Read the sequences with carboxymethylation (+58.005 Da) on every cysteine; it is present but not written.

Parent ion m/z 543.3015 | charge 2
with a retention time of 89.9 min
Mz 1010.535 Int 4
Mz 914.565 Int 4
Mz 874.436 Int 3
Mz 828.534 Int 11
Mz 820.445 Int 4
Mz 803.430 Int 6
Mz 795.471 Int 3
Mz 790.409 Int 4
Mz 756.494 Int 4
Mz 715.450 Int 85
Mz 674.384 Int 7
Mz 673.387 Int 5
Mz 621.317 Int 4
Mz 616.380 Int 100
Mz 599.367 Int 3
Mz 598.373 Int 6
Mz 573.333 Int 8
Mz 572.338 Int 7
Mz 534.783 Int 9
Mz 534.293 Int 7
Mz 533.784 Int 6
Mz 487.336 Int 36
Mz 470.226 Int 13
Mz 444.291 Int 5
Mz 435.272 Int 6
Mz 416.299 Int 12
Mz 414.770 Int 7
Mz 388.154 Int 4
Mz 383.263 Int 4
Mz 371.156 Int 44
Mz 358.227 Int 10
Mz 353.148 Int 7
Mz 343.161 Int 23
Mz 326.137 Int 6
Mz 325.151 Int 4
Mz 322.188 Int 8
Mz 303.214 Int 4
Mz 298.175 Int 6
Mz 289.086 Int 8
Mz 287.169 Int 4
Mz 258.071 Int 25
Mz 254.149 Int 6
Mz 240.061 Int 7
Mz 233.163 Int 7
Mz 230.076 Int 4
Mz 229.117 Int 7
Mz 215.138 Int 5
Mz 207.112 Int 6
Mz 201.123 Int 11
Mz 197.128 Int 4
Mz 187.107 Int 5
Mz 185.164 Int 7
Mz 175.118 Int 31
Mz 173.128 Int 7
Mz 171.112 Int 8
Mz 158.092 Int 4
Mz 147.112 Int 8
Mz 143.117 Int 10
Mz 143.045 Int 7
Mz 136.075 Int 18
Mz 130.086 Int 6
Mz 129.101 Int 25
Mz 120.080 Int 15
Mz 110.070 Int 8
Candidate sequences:
1) [+27.9949]-NDLVEALKR (confidence 90%)
Mods: formylation on the N-terminus; Intensity explained: 63%; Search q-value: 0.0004; From protein: F-actin-capping protein subunit beta (CAPZB, P47756); Protein's organism: Homo sapiens
Peak annotations: {"y5": 616.38, "y6": 715.45, "b3": 371.16, "y4": 487.34, "y1": 175.12, "b2": 258.07, "a3": 343.16, "b4": 470.23, "y3": 416.30, "internal-DL-CO": 201.12, "y7": 828.53, "y6++": 358.23, "parent-NH3++": 534.78, "internal-DL": 229.12, "parent-H2O++": 534.29, "b3-H2O": 353.15, "b1": 143.05, "b2-H2O": 240.06, "y7++": 414.77, "y5-H2O": 598.37, "a2": 230.08, "y2": 303.21, "y1-NH3": 158.09}

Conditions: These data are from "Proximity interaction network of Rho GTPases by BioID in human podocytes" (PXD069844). The origin of the sample is Homo sapiens. The sample: material: immortalized podocytes, streptavidin pulldown; treatment: BioID bait Rac1; genotype: nucleotide-free mutant. The peptides come from proteins digested with trypsin. For these measurements the instrument was Orbitrap Fusion.